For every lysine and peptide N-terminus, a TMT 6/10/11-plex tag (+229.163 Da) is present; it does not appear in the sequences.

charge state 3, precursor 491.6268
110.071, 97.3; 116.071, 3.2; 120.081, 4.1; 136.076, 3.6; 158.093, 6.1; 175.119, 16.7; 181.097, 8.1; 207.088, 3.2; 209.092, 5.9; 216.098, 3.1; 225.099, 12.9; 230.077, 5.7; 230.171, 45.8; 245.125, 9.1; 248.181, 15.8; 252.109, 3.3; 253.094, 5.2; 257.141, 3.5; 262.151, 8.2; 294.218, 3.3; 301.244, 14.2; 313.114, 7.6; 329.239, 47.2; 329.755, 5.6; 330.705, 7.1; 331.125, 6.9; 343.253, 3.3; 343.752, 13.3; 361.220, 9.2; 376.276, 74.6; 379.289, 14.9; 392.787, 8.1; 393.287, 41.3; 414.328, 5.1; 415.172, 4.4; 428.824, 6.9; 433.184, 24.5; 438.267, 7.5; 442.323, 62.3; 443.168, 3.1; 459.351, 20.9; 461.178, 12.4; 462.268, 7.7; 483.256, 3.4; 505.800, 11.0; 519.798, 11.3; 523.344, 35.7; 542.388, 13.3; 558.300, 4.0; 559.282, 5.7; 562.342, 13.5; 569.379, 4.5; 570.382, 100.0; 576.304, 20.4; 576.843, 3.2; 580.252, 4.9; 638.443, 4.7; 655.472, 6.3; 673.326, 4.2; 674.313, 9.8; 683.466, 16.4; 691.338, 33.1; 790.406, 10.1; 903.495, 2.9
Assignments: 175.119 -> y1 | 262.151 -> y2 | 361.220 -> y3 | 462.268 -> y4 | 691.338 -> y6 | 790.406 -> y7 | 903.495 -> y8 | 329.239 -> b1 | 442.323 -> b2 | 570.382 -> b3 | 683.466 -> b4 | 158.093 -> y1-NH3 | 245.125 -> y2-NH3 | 558.300 -> y5-H2O | 559.282 -> y5-NH3 | 673.326 -> y6-H2O | 674.313 -> y6-NH3 | 301.244 -> a1 | 414.328 -> a2 | 542.388 -> a3 | 655.472 -> a4 | 216.098 -> internal NT | 230.077 -> internal DN | 313.114 -> internal DNT-H2O | 331.125 -> internal DNT | 230.171 -> cleaved tag
Best hit: VLQIVDNTVSR
Assignment confidence: secure
Modified residues: only the fixed ones | Molecular formula: C61[13C]4H114N17[15N]O20 | Monoisotopic mass: 1471.8561 Da | Precursor mass error: +1.7 ppm | Matched intensity: 47% | Cleavages seen: 9 of 10 | Order not fixed by the main ion series: D6-N7

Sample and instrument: Derived from Homo sapiens. FASP trypsin digestion, 6-plex TMT labelling, HPLC peptide fractionation, TiO2 phosphopeptide enrichment; nano-LC (EASY-nLC 1000) C18 gradient with formic acid/acetonitrile, Orbitrap Exploris 480, DDA top-15 HCD. Sample conditions: strain: HUDEP2; material: cells; mixed conditions: wild type and HBB knockout. Peptides were produced with trypsin as the protease. Tandem mass spectra were obtained by HCD.